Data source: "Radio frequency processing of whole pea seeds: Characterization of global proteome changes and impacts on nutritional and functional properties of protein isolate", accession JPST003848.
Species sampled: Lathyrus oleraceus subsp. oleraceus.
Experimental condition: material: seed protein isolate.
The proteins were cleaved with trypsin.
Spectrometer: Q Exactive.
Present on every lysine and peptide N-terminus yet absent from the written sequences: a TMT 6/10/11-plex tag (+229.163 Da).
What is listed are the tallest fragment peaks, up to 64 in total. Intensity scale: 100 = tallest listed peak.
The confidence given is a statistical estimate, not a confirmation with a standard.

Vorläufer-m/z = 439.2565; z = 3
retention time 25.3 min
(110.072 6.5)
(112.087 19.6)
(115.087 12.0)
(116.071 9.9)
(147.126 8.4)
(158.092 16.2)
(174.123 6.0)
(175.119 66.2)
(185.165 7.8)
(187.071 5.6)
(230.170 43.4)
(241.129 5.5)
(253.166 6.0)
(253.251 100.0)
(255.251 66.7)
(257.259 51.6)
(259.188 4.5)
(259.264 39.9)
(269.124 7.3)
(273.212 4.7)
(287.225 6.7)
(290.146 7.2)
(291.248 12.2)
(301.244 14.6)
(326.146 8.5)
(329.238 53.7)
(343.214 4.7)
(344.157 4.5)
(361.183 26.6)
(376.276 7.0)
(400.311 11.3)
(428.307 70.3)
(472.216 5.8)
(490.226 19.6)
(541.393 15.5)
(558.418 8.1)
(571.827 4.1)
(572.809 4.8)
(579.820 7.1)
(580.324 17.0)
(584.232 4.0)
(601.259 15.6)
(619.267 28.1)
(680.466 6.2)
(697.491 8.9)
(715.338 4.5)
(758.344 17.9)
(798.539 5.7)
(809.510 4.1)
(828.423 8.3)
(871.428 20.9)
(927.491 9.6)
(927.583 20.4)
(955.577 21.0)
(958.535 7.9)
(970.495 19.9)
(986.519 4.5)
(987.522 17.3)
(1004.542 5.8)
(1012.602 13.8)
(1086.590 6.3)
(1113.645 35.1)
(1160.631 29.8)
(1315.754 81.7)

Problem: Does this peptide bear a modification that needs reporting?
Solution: The answer is no.

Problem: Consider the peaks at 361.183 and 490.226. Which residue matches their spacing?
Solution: The observed gap, 129.043, agrees with the residue mass of glutamate (E), 129.043.

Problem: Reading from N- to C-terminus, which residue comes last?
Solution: That is arginine (R).

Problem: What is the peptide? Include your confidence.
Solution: VVIREEGER, 99%

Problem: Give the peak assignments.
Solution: {"175.12": "y1", "361.18": "y3", "490.23": "y4", "619.27": "y5", "987.52": "y8", "329.24": "b1", "428.31": "b2", "541.39": "b3", "697.49": "b4", "955.58": "b6", "1012.60": "b7", "158.09": "y1-NH3", "344.16": "y3-NH3", "472.22": "y4-H2O", "601.26": "y5-H2O", "758.34": "y6-NH3", "871.43": "y7-NH3", "970.50": "y8-NH3", "680.47": "b4-NH3", "809.51": "b5-NH3", "301.24": "a1", "400.31": "a2", "927.58": "a6", "1315.75": "precursor", "187.07": "int(EG)", "112.09": "R-NH3 immonium", "230.17": "tag ion"}

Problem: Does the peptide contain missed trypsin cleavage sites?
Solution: 1 missed, following R4.

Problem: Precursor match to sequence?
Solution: Compared with the calculated m/z (439.2559), the error amounts to +1.4 ppm.

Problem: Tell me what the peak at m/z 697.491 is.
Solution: The ion b4 accounts for m/z 697.491: the first 4 residues (VVIR), charge 1+.